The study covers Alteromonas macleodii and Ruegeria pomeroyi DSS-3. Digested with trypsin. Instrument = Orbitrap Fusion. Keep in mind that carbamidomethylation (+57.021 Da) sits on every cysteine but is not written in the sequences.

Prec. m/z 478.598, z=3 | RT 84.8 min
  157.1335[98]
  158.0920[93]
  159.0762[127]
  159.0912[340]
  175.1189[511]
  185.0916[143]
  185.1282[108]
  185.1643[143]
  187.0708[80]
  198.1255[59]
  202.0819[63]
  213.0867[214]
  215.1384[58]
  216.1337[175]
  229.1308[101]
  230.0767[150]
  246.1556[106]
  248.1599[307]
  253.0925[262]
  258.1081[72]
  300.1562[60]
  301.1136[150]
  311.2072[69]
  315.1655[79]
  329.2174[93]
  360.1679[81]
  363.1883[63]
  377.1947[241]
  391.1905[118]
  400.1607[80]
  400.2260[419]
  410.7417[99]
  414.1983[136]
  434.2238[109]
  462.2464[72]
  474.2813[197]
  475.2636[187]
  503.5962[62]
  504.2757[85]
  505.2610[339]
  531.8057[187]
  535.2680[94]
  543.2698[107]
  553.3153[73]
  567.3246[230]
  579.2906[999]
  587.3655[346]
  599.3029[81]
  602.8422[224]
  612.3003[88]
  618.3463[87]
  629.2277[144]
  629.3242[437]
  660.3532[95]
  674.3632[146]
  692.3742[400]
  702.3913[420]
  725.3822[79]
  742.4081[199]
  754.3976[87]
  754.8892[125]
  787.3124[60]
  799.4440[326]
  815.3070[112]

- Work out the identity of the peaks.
  y1 +R 175.12
y2 +A 246.16
y3 +M 377.19
y5 +TT 579.29
y6 +L 692.37
b2 +SK 216.13
b3 +I 329.22
b6 +AND 629.32
b6^2 315.17
b7 +L 742.41
y1-NH3 158.09
y2-NH3 229.13
y3-NH3 360.17
y6-H2O 674.36
b2-H2O 198.13
b3-H2O 311.21
b6-NH3 612.30
b7-NH3 725.38
internal AND 301.11
internal IAND 414.20

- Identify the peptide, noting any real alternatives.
  SKIANDLLTTMAR [very high, 99%]
Likely interfering peptide: SAPDIWLR/2 at m/z 479.26, with b2 159.08, y3 474.28, y4 587.37, y5 702.39, y6 799.44